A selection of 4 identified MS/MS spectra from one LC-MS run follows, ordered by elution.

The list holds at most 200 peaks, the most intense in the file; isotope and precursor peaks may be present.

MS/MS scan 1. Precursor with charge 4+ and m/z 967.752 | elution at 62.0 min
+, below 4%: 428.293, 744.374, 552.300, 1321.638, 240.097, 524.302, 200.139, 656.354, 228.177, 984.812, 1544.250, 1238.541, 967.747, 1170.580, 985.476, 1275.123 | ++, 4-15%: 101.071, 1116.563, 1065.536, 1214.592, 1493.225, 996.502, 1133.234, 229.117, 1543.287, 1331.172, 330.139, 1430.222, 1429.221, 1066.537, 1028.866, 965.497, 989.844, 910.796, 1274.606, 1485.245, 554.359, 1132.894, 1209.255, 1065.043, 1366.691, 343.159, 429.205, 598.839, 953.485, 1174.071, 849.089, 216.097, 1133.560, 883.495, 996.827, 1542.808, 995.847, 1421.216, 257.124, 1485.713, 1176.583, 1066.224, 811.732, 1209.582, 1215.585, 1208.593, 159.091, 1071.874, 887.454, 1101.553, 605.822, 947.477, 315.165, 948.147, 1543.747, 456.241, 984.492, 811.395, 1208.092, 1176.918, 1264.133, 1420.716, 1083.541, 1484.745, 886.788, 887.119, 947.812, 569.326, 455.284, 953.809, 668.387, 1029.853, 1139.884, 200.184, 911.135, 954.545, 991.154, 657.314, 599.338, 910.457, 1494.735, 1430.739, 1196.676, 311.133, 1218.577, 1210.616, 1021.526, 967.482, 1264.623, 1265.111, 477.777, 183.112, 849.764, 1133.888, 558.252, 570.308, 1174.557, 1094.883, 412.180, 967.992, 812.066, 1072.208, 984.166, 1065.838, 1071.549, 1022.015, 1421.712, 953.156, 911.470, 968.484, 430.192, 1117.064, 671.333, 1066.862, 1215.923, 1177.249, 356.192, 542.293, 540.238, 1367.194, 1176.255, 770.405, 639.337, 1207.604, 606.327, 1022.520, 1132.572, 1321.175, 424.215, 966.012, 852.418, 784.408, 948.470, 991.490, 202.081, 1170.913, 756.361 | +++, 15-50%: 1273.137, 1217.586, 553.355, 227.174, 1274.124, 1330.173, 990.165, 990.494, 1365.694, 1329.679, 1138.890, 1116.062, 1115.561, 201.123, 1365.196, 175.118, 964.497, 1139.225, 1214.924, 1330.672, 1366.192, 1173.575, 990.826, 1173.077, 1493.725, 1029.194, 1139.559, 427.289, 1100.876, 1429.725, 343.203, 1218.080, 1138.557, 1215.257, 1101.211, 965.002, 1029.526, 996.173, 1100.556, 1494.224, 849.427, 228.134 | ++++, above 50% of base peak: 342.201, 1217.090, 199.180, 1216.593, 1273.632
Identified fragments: 175.118 y1 | 553.355 y4 | 668.387 y5 | 954.545 y8 | 477.777 y8 2+ | 542.293 y9 2+ | 1196.676 y10 | 598.839 y10 2+ | 964.497 y16 2+ | 1021.526 y17 2+ | 1065.043 y18 2+ | 1115.561 y19 2+ | 1173.077 y20 2+ | 1216.593 y21 2+ | 811.395 y21 3+ | 1273.137 y22 2+ | 849.089 y22 3+ | 1329.679 y23 2+ | 886.788 y23 3+ | 1365.196 y24 2+ | 910.457 y24 3+ | 1429.221 y25 2+ | 953.156 y25 3+ | 995.847 y26 3+ | 1542.808 y27 2+ | 1028.866 y27 3+ | 1071.549 y28 3+ | 1100.556 y29 3+ | 1138.557 y30 3+ | 1176.255 y31 3+ | 1214.592 y32 3+ | 227.174 b2 | 342.201 b3 | 455.284 b4 | 569.326 b5 | 656.354 b6 | 784.408 b7 | 883.495 b8 | 1210.616 b11 | 1493.225 b27 2+ | 200.139 y3-NH3 2+ | 1207.604 y21-H2O 2+ | 1208.092 y21-NH3 2+ | 1264.133 y22-H2O 2+ | 1321.175 y23-NH3 2+ | 1420.716 y25-NH3 2+ | 552.300 b5-NH3 | 639.337 b6-NH3 | 1484.745 b27-NH3 2+ | 199.180 a2 | 427.289 a4 | 967.747 precursor 4+ | 183.112 int. LS-H2O | 201.123 int. LS | 202.081 int. NS | 216.097 int. SQ | 228.134 int. IN | 229.117 int. LD | 257.124 int. QQ | 315.165 int. INS | 330.139 int. NSQ | 343.159 int. DIN | 356.192 int. QVQ | 429.205 int. NSQV | 430.192 int. DINS | 456.241 int. LDIN | 101.071 imm Q | 200.184 a2 13C | 228.177 b2 13C | 343.203 b3 13C | 428.293 a4 13C | 554.359 y4 13C | 599.338 y10 2+ 13C | 811.732 y21 3+ 13C | 812.066 y21 3+ 13C2 | 849.427 y22 3+ 13C | 849.764 y22 3+ 13C2 | 887.119 y23 3+ 13C | 887.454 y23 3+ 13C2 | 910.796 y24 3+ 13C | 911.135 y24 3+ 13C2 | 911.470 y24 3+ 13C3 | 953.485 y25 3+ 13C | 965.002 y16 2+ 13C | 965.497 y16 2+ 13C2 | 967.992 precursor 4+ 13C | 996.173 y26 3+ 13C | 996.502 y26 3+ 13C2 | 1029.194 y27 3+ 13C | 1029.526 y27 3+ 13C2 | 1029.853 y27 3+ 13C3 | 1065.536 y18 2+ 13C | 1071.874 y28 3+ 13C | 1072.208 y28 3+ 13C2 | 1116.062 y19 2+ 13C | 1116.563 y19 2+ 13C2 | 1117.064 y19 2+ 13C3 | 1138.890 y30 3+ 13C | 1139.225 y30 3+ 13C2 | 1139.559 y30 3+ 13C3 | 1173.575 y20 2+ 13C | 1174.071 y20 2+ 13C2 | 1176.583 y31 3+ 13C | 1176.918 y31 3+ 13C2 | 1177.249 y31 3+ 13C3 | 1208.593 y21-NH3 2+ 13C | 1214.924 y32 3+ 13C | 1215.257 y32 3+ 13C2 | 1215.585 y32 3+ 13C3 | 1217.090 y21 2+ 13C | 1217.586 y21 2+ 13C2 | 1218.080 y21 2+ 13C3 | 1273.632 y22 2+ 13C | 1274.124 y22 2+ 13C2 | 1330.173 y23 2+ 13C | 1330.672 y23 2+ 13C2 | 1331.172 y23 2+ 13C3 | 1365.694 y24 2+ 13C | 1366.192 y24 2+ 13C2 | 1366.691 y24 2+ 13C3 | 1421.216 y25-NH3 2+ 13C | 1421.712 y25-NH3 2+ 13C2 | 1429.725 y25 2+ 13C | 1430.222 y25 2+ 13C2 | 1485.245 b27-NH3 2+ 13C | 1493.725 b27 2+ 13C | 1494.224 b27 2+ 13C2 | 1494.735 b27 2+ 13C3
Candidate sequences:
* ILDINSQVQQALLSDTSNPAYREDIEASKDHLKR (99%)
Modifications: none

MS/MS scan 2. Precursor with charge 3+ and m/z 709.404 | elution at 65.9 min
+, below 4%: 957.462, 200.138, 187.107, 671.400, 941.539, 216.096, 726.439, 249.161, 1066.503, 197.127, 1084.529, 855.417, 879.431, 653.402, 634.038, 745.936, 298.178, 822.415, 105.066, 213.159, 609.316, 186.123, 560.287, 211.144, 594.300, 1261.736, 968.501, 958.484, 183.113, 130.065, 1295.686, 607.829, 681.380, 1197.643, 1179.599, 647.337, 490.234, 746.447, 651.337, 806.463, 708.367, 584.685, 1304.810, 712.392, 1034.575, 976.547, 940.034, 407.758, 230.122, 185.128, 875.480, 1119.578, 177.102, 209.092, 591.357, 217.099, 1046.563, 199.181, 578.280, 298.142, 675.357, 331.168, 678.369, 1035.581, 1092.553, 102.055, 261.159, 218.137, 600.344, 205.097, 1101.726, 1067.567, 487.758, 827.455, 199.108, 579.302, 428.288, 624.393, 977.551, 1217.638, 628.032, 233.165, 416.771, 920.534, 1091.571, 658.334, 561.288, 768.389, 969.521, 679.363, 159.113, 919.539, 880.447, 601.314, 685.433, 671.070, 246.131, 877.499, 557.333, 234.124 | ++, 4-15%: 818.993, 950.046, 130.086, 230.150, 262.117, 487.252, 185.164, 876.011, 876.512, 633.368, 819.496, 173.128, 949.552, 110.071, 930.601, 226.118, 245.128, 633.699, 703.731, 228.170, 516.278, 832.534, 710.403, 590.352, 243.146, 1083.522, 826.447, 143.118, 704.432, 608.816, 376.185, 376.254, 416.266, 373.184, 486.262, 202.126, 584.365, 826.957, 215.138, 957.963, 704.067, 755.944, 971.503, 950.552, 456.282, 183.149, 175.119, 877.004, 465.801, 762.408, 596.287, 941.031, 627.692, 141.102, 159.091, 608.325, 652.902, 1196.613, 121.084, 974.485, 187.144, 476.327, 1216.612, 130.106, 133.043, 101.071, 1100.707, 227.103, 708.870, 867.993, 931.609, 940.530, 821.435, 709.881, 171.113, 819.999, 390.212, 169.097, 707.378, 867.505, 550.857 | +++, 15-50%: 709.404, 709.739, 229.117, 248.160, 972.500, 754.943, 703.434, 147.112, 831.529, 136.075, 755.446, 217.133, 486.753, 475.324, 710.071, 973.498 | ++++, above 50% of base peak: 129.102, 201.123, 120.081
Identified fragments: 147.112 y1 | 248.160 y2 | 376.254 y3 | 475.324 y4 | 590.352 y5 | 703.434 y6 | 831.529 y7 | 416.266 y7 2+ | 930.601 y8 | 465.801 y8 2+ | 1100.707 y10 | 550.857 y10 2+ | 624.393 y11 2+ | 1304.810 y12 | 652.902 y12 2+ | 726.439 y13 2+ | 754.943 y14 2+ | 818.993 y15 2+ | 876.011 y16 2+ | 949.552 y17 2+ | 633.368 y17 3+ | 229.117 b2 | 376.185 b3 | 490.234 b4 | 675.357 b6 | 822.415 b7 | 879.431 b8 | 1083.522 b10 | 1196.613 b11 | 1295.686 b12 | 712.392 b13 2+ | 826.447 b15 2+ | 940.034 b17 2+ | 129.102 y1-H2O | 130.086 y1-NH3 | 230.150 y2-H2O | 685.433 y6-H2O | 407.758 y7-NH3 2+ | 745.936 y14-H2O 2+ | 867.505 y16-NH3 2+ | 940.530 y17-H2O 2+ | 1066.503 b10-NH3 | 1179.599 b11-NH3 | 201.123 a2 | 703.731 precursor-NH3 3+ | 709.404 precursor 3+ | 143.118 int. GL-CO | 171.113 int. GL | 177.102 int. GF-CO | 185.164 int. LV-CO | 186.123 int. KG | 205.097 int. GF | 213.159 int. LV | 228.170 int. VK | 233.165 int. IF-CO | 234.124 int. FN-CO | 243.146 int. NK | 261.159 int. IF | 262.117 int. FN | 390.212 int. FNK | 456.282 int. VKLD | 120.081 imm F | 121.084 imm F 13C | 130.106 y1-H2O 13C | 202.126 a2 13C | 230.122 b2 13C | 249.161 y2 13C | 416.771 y7 2+ 13C | 476.327 y4 13C | 591.357 y5 13C | 633.699 y17 3+ 13C | 634.038 y17 3+ 13C2 | 653.402 y12 2+ 13C | 704.067 precursor-NH3 3+ 13C | 704.432 y6 13C | 709.739 precursor 3+ 13C | 710.071 precursor 3+ 13C2 | 710.403 precursor 3+ 13C3 | 755.446 y14 2+ 13C | 755.944 y14 2+ 13C2 | 819.496 y15 2+ 13C | 819.999 y15 2+ 13C2 | 832.534 y7 13C | 876.512 y16 2+ 13C | 931.609 y8 13C | 941.031 y17-H2O 2+ 13C | 941.539 y17-H2O 2+ 13C2 | 950.046 y17 2+ 13C | 950.552 y17 2+ 13C2 | 1084.529 b10 13C
Candidate sequences:
* DIFNKGFGFGLVKLDVKTK (99%)
Modifications: none

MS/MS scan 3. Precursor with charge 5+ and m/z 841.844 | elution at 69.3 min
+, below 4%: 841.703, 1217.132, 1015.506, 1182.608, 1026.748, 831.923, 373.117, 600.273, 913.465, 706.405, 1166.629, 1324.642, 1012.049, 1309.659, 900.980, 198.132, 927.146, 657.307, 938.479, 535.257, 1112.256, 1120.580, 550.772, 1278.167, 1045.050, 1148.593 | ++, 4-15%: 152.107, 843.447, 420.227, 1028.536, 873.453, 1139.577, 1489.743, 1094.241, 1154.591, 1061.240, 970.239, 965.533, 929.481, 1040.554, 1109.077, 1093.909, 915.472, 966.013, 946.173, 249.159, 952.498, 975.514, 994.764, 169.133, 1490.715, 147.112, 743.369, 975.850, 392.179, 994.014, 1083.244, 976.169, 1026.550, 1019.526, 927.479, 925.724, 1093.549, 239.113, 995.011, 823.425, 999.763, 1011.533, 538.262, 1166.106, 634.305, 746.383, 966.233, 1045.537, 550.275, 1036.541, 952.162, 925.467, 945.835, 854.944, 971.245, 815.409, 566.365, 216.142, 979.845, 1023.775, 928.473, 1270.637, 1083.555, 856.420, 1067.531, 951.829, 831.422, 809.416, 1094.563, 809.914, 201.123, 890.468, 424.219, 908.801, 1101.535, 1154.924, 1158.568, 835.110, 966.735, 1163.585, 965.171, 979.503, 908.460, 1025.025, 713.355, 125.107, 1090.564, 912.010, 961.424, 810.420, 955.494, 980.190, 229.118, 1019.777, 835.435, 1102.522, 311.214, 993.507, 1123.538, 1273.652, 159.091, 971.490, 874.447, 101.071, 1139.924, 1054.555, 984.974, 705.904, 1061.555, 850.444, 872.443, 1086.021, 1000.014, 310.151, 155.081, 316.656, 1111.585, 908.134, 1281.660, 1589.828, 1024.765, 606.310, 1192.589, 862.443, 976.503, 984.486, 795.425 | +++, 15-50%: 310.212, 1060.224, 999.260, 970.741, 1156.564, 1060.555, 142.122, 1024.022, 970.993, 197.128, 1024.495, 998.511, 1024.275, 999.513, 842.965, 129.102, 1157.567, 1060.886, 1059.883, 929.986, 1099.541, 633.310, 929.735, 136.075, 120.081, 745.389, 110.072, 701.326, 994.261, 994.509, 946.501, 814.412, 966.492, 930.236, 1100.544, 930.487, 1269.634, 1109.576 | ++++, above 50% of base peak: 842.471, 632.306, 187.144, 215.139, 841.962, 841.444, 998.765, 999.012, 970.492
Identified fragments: 147.112 y1 | 420.227 y3 | 535.257 y4 | 632.306 y5 | 316.656 y5 2+ | 745.389 y6 | 873.453 y7 | 1099.541 y9 | 550.275 y9 2+ | 1156.564 y10 | 1269.634 y11 | 1489.743 y13 | 809.416 y14 2+ | 929.986 y17 2+ | 1109.077 y20 2+ | 951.829 y26 3+ | 975.514 y27 3+ | 1059.883 y30 3+ | 215.139 b2 | 606.310 b5 | 1028.536 b9 | 1182.608 b11 | 938.479 b18 2+ | 1111.585 b32 3+ | 129.102 y1-H2O | 856.420 y7-NH3 | 984.486 y8-H2O | 850.444 y15-NH3 2+ | 197.128 b2-H2O | 310.212 b3-H2O | 929.481 b18-H2O 2+ | 187.144 a2 | 310.151 int. AHT | 373.117 int. PDC(+57.02) | 392.179 int. LYD | 101.071 imm Q | 110.072 imm H | 136.075 imm Y | 198.132 b2-H2O 13C | 216.142 b2 13C | 311.214 b3-H2O 13C | 550.772 y9 2+ 13C | 633.310 y5 13C | 809.914 y14 2+ 13C | 810.420 y14 2+ 13C2 | 930.487 y17 2+ 13C | 952.162 y26 3+ 13C | 952.498 y26 3+ 13C2 | 975.850 y27 3+ 13C | 1060.224 y30 3+ 13C | 1060.555 y30 3+ 13C2 | 1060.886 y30 3+ 13C3 | 1100.544 y9 13C | 1109.576 y20 2+ 13C | 1157.567 y10 13C | 1158.568 y10 13C2 | 1270.637 y11 13C
Candidate sequences:
* LTLYDIAHTPGVAADLSHIETKAAVKGYLGPEQLPDC(+57.02)LK (90%)
Modifications: carbamidomethylation on C37

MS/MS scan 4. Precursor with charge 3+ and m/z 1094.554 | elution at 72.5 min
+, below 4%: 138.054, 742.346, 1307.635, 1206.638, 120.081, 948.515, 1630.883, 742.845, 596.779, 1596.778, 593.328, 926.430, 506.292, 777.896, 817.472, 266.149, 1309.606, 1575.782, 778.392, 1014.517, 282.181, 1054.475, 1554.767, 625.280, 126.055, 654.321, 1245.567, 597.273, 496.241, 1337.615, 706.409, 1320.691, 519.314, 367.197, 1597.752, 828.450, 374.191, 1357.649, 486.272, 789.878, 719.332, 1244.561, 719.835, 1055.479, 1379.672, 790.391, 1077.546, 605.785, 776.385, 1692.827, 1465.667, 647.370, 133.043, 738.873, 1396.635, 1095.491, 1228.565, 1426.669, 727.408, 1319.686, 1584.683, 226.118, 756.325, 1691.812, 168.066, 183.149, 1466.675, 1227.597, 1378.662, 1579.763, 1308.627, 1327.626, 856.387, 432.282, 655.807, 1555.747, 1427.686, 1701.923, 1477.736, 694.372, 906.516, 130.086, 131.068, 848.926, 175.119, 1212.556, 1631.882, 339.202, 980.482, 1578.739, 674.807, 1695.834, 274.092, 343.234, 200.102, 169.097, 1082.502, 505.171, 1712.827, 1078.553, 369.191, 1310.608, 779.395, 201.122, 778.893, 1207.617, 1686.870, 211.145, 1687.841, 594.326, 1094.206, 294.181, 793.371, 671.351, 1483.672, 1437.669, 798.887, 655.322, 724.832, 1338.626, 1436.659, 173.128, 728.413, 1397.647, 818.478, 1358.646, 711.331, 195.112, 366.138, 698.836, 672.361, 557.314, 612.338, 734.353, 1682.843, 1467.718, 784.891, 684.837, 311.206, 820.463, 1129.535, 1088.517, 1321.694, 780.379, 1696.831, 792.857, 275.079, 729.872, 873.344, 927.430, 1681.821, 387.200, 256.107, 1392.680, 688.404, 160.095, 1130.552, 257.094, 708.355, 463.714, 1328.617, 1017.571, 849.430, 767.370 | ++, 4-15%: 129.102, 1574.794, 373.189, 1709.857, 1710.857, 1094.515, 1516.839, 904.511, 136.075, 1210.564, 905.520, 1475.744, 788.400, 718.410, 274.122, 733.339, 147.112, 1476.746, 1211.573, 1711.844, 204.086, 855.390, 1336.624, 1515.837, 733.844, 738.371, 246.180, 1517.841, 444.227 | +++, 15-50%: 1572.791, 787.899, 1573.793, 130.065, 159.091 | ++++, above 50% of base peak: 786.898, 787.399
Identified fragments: 147.112 y1 | 246.180 y2 | 173.128 y3 2+ | 432.282 y4 | 519.314 y5 | 647.370 y6 | 718.410 y7 | 817.472 y8 | 948.515 y9 | 1077.546 y10 | 1307.635 y12 | 654.321 y12 2+ | 1378.662 y13 | 1475.744 y14 | 738.371 y14 2+ | 1572.791 y15 | 786.898 y15 2+ | 343.234 b3 | 506.292 b4 | 593.328 b5 | 706.409 b6 | 820.463 b7 | 980.482 b8 | 1210.564 b10 | 605.785 b10 2+ | 1396.635 b11 | 698.836 b11 2+ | 1483.672 b12 | 742.346 b12 2+ | 1596.778 b13 | 798.887 b13 2+ | 1709.857 b14 | 129.102 y1-H2O | 130.086 y1-NH3 | 729.872 y14-NH3 2+ | 1554.767 y15-H2O | 1555.747 y15-NH3 | 777.896 y15-H2O 2+ | 1336.624 y24-NH3 2+ | 1379.672 y25-H2O 2+ | 688.404 b6-H2O | 596.779 b10-H2O 2+ | 1465.667 b12-H2O | 733.339 b12-H2O 2+ | 1578.739 b13-H2O | 1579.763 b13-NH3 | 789.878 b13-H2O 2+ | 790.391 b13-NH3 2+ | 1691.812 b14-H2O | 1309.606 b23-NH3 2+ | 169.097 int. PA | 183.149 int. LP-CO | 195.112 int. PP | 200.102 int. AQ | 201.122 int. SL | 211.145 int. LP | 266.149 int. PPA | 275.079 int. NC(+57.02) | 367.197 int. PPAT | 369.191 int. WSL-H2O | 387.200 int. WSL | 496.241 int. PPATE | 505.171 int. NC(+57.02)TE | 625.280 int. PPATEE | 133.043 imm C(cam) | 136.075 imm Y | 159.091 imm W | 160.095 imm W 13C | 594.326 b5 13C | 733.844 b12-H2O 2+ 13C | 738.873 y14 2+ 13C | 742.845 b12 2+ 13C | 778.392 y15-H2O 2+ 13C | 778.893 y15-H2O 2+ 13C2 | 779.395 y15-H2O 2+ 13C3 | 787.399 y15 2+ 13C | 787.899 y15 2+ 13C2 | 788.400 y15 2+ 13C3 | 818.478 y8 13C | 1078.553 y10 13C | 1211.573 b10 13C | 1308.627 y12 13C | 1397.647 b11 13C | 1466.675 b12-H2O 13C | 1476.746 y14 13C | 1573.793 y15 13C | 1574.794 y15 13C2 | 1692.827 b14-H2O 13C | 1710.857 b14 13C
Candidate sequences:
* KTLYSLNC(+57.02)TEWSLLPPATEEMVAQSSVVK (99%)
Modifications: carbamidomethylation on C8
Apparently also in the isolation window: IC(+57.02)VIANPVNSTIPITAEVFK, charge 2, m/z 1093.60; its peaks: 274.122 b2 | 294.181 y2 | 373.189 b3 | 486.272 b4 | 557.314 b5 | 671.351 b6 | 694.372 y6 | 904.511 y8 | 1515.837 y14

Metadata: This sample is of Homo sapiens origin. The sample: material: ejaculated spermatozoa. The digestion used trypsin. Method used for fragmentation: HCD.